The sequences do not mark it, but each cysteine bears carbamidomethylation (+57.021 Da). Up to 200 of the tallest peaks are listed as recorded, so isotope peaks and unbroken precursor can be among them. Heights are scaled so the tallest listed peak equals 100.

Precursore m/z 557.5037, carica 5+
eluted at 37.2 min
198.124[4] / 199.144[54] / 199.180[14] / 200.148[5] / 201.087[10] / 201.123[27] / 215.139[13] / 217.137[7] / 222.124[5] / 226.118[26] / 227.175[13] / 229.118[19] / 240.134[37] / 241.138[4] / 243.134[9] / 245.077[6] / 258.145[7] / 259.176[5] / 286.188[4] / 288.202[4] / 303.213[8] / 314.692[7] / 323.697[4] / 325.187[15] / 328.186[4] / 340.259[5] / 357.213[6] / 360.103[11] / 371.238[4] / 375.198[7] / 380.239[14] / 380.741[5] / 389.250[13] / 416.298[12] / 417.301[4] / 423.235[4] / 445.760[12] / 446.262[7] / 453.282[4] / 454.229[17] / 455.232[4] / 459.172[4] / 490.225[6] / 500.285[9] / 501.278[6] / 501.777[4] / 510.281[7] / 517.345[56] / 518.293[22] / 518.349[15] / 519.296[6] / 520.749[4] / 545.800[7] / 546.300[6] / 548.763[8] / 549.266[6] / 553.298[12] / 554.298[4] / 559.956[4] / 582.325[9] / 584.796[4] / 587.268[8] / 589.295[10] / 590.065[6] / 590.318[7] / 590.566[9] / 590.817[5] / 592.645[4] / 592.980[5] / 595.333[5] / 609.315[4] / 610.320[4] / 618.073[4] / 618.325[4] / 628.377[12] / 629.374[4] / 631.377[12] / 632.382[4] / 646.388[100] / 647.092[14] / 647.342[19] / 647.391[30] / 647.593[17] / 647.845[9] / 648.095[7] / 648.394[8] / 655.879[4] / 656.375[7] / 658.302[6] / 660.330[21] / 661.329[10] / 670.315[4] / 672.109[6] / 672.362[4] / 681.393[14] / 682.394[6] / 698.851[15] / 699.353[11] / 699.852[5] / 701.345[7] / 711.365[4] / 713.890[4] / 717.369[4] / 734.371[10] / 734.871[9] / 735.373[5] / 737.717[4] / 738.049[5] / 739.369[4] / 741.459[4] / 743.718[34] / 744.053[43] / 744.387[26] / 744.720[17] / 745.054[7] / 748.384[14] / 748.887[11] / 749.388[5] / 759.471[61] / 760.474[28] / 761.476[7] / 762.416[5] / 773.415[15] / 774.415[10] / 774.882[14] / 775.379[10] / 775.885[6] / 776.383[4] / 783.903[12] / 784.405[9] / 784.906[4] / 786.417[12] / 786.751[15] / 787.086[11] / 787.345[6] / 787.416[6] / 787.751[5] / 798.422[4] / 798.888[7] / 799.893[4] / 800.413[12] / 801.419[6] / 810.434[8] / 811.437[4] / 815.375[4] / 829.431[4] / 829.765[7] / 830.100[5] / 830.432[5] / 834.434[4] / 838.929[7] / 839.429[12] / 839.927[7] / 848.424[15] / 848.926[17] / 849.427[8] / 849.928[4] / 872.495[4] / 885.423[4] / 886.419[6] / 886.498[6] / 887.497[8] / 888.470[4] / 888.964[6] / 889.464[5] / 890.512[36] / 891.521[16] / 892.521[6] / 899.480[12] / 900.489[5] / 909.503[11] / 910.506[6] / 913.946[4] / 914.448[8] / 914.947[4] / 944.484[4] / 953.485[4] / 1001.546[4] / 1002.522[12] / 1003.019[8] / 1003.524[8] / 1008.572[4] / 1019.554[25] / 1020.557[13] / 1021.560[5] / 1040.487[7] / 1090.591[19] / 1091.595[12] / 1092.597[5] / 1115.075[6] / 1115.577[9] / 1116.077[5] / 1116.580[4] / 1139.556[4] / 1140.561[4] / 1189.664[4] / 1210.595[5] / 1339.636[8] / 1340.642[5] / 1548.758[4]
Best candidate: VVVEKPQVEVKDEDVAEMLETLRK 99%
Modified residues: none; Bond coverage: 19 of 23; Protein: Trigger factor (tig, B6EHK2); Protein's organism: Aliivibrio salmonicida; Stretches of unproven order: V8-E9, E13-D14, R23-K24
Annotated peaks: internal PQ-CO at 198.124, b2 at 199.144, b2 13C at 200.148, internal AE at 201.087, internal VE-CO at 201.123, internal TL at 215.139, internal PQ at 226.118, internal VE at 229.118, internal EK-H2O at 240.134, internal EK-H2O 13C at 241.138, internal LE at 243.134, internal DE at 245.077, internal EK at 258.145, y4^2 at 259.176, y2-NH3 at 286.188, y2 at 303.213, y5-H2O^2 at 314.692, y5^2 at 323.697, internal PQV at 325.187, internal VVE at 328.186, internal VEK at 357.213, internal DED at 360.103, y6-H2O^2 at 371.238, y6^2 at 380.239, y6^2 13C at 380.741, y3 at 416.298, y3 13C at 417.301, y7^2 at 445.760, y7^2 13C at 446.262, internal KPQV at 453.282, internal PQVE at 454.229, internal PQVE 13C at 455.232, internal DEDV at 459.172, internal ETLR at 500.285, y8-H2O^2 at 501.278, y8-H2O^2 13C at 501.777, y8^2 at 510.281, y4 at 517.345, y4 13C at 518.349, y9^2 at 545.800, y9^2 13C at 546.300, internal PQVEV at 553.298, internal PQVEV 13C at 554.298, y15^3 at 592.645, y15^3 13C at 592.980, y10^2 at 595.333, y5-H2O at 628.377, y5 at 646.388, y5 13C at 647.391, internal PQVEVK at 681.393, internal PQVEVK 13C at 682.394, y18^3 at 711.365, y12^2 at 717.369, y6-H2O at 741.459, y19^3 at 743.718, y19^3 13C at 744.053, y19^3 13C2 at 744.387, y19^3 13C3 at 744.720, y6 at 759.471, y6 13C at 760.474, y6 13C2 at 761.476, y13^2 at 774.882, y13^2 13C at 775.379, y13^2 13C2 at 775.885, y13^2 13C3 at 776.383, y20^3 at 786.417, y20^3 13C at 786.751, y20^3 13C2 at 787.086, y20^3 13C3 at 787.416, y21^3 at 829.431, y21^3 13C at 829.765, y21^3 13C2 at 830.100, y21^3 13C3 at 830.432, y14^2 at 838.929, y14^2 13C at 839.429, y14^2 13C2 at 839.927, y7-H2O at 872.495, y15^2 at 888.470, y15^2 13C at 888.964, y15^2 13C2 at 889.464, y7 at 890.512, y7 13C at 891.521, y7 13C2 at 892.521, y8-H2O at 1001.546, y17^2 at 1002.522, y17^2 13C at 1003.019, y17^2 13C2 at 1003.524, b9 at 1008.572, y8 at 1019.554, y8 13C at 1020.557, y8 13C2 at 1021.560, y9 at 1090.591, y9 13C at 1091.595, y9 13C2 at 1092.597, y19^2 at 1115.075, y19^2 13C at 1115.577, y19^2 13C2 at 1116.077, y19^2 13C3 at 1116.580, y10 at 1189.664, y13 at 1548.758
Likely also present: KGDEISAVVLAVDAER (3+, m/z 557.97): y3 at 375.198, y4 at 490.225, y5 at 589.295, y6 at 660.330, b7 at 701.345, y7 at 773.415, b8 at 800.413, b9 at 899.480

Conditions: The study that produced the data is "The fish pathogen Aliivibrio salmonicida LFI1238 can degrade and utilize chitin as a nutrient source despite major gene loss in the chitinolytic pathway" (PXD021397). Source organism: Aliivibrio salmonicida LFI1238. Peptides were produced with trypsin as the protease. Acquired on Q Exactive with HCD.